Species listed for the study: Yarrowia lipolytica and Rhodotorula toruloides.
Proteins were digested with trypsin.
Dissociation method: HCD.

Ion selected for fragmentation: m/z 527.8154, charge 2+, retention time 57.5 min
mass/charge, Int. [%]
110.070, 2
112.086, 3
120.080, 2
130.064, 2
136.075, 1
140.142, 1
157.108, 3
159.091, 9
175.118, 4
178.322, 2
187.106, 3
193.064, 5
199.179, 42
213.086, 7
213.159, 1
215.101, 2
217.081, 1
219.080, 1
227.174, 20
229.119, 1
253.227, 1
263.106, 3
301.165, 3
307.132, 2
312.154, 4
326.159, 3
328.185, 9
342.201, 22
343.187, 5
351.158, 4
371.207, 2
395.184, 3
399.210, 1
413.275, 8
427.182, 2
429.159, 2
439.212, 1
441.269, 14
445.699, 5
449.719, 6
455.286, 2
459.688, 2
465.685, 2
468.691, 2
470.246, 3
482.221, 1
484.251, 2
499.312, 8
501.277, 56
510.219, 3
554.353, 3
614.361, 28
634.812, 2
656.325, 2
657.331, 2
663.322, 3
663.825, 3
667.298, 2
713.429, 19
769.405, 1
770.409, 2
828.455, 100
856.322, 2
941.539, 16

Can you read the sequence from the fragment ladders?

Precursor record: m/z 527.8154 | charge 2+ | neutral mass 1053.616 Da.

y ions read from the C-terminal end; the starting point is water plus a proton (19.018):
y1 175.118: +156.100 = R
y? 501.277: +326.159 = a gap (residues unknown)
y? 614.361: +113.084 = L/I
y? 713.429: +99.068 = V
y? 828.455: +115.026 = D
y? 941.539: +113.084 = L/I
Interval from the last y ion to the full peptide (MH+): 113.08 = L/I

b series (read from the N-terminus; start 1.007, a proton):
b2 227.174: +226.167 = tentatively L/I + L/I
b3 342.201: +115.027 = D
b4 441.269: +99.068 = V
b5 554.353: +113.084 = L/I

Combined: LLDVL<326.159>R. These steps give only the mass of each gap. Mass does not tell L from I, so L stands for either.

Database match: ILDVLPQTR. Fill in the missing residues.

326.159 Da is PQT, whose residues add up to 326.159.
Whole peptide: calculated 1053.618 Da, measured 1053.616.

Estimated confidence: firm, 99%
Peak assignments: 112.086 Imm-R-17; 157.108 y(1)-18; 175.118 y(1); 187.106 internal DV-28; 199.179 a(2); 213.159 internal VL; 215.101 internal DV; 227.174 b(2); 229.119 internal LD; 328.185 internal LDV; 342.201 b(3); 413.275 a(4); 441.269 b(4); 484.251 y(4)-17; 501.277 y(4); 554.353 b(5); 614.361 y(5); 713.429 y(6); 828.455 y(7); 941.539 y(8)